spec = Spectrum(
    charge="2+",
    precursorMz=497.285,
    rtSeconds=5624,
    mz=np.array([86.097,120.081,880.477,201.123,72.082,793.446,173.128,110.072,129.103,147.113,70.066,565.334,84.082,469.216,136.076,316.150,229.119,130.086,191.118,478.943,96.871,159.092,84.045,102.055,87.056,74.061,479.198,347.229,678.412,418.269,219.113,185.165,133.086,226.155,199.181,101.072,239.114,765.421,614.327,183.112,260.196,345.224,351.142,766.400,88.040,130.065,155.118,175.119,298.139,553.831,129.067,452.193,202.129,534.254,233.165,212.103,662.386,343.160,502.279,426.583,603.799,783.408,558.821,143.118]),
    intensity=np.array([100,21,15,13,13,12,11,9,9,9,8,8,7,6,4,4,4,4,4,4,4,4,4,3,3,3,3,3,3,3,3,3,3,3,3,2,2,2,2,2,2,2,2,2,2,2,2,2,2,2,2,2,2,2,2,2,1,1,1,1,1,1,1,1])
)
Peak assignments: 84.082 -> immonium K-NH3; 86.097 -> immonium L/I; 88.040 -> immonium D; 120.081 -> immonium F; 129.103 -> y_1-H2O; 130.086 -> y_1-NH3; 147.113 -> y_1; 173.128 -> a_2; 183.112 -> b_2-H2O; 191.118 -> FA-CO internal; 201.123 -> b_2; 202.129 -> b_2 isotope; 219.113 -> FA internal; 229.119 -> DI internal; 260.196 -> y_2; 298.139 -> b_3-H2O; 316.150 -> b_3; 347.229 -> y_3; 418.269 -> y_4; 565.334 -> y_5; 678.412 -> y_6; 793.446 -> y_7; 880.477 -> y_8
Proposed sequence: LSDIFASIK, 99%
Molecular formula: C46H76N10O14
Calculated mass: 992.5542 Da
Explained intensity: 67%
Bonds covered: 8 of 8
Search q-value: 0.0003
Species: Saccharomyces cerevisiae
Neutral mass: 992.555 Da
Residues the ladder does not order: none

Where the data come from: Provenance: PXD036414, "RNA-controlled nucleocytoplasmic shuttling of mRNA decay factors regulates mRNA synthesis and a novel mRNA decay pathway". Taxonomy: Saccharomyces cerevisiae. The sample: treatment: anti-FLAG pull-down (bait Xrn1-FLAG); extract: SDS-PAGE in-gel tryptic digest. The digestion used trypsin. Instrument = Q Exactive; fragmentation = HCD.